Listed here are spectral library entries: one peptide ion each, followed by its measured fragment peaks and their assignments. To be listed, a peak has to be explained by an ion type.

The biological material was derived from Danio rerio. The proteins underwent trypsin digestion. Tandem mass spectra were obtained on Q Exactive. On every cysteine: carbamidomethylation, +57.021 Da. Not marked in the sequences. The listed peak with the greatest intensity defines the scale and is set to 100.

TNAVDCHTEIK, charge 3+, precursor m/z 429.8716
110.071;46% <immonium H>
129.102;100% <y1-H2O>
130.086;61% <y1-NH3>
147.113;97% <y1>
199.071;25% <b2-NH3>
216.098;58% <b2>
260.197;66% <y2>
451.704;24% <y7^2>
490.288;24% <y4>
627.345;20% <y5>
902.400;35% <y7>
Match probability: 0.99